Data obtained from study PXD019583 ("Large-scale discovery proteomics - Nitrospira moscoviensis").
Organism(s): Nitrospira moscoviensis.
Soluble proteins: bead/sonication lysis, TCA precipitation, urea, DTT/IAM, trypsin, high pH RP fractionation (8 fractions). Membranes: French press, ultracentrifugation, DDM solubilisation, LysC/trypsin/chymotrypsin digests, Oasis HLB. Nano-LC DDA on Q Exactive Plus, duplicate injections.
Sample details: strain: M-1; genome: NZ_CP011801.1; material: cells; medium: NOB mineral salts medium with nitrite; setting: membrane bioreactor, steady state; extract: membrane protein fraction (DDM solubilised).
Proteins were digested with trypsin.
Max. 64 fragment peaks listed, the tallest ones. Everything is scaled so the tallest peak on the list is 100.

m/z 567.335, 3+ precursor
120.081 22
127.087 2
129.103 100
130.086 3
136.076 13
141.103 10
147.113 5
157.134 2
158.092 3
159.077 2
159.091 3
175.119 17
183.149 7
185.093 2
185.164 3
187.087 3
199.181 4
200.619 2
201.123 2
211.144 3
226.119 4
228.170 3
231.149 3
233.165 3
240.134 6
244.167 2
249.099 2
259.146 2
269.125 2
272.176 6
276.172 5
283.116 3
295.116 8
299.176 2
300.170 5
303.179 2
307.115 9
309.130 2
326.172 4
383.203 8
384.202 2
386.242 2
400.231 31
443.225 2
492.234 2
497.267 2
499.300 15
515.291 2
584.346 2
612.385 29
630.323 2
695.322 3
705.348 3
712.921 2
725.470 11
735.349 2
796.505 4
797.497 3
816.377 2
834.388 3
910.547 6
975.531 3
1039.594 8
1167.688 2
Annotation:
400.231 y(3)
612.385 y(5)
120.081 immonium F
175.119 y(1)
499.300 y(4)
725.470 y(6)
383.203 y(3)-NH3
1039.594 y(9)
910.547 y(8)
276.172 b(2)
226.119 internal-PQ
796.505 y(7)
228.170 internal-VK
975.531 b(9)
158.092 y(1)-NH3
159.077 internal-GT
1167.688 y(10)
303.179 y(2)
201.123 internal-TV
386.242 internal-KGTV
584.346 y(10) 2+
200.619 y(3) 2+
712.921 y(13) 2+
259.146 b(2)-NH3
443.225 internal-KENA
Proposed sequence: FKGTVKENAILVPQR
Match confidence: 98%
Modified residues: none
Formula: C77H130N22O21
Explained intensity: 44%
Cleavages seen: 11 of 14
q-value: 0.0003
Neutral mass: 1698.983 Da
Residues the ladder does not order: F1-K2, G3-V5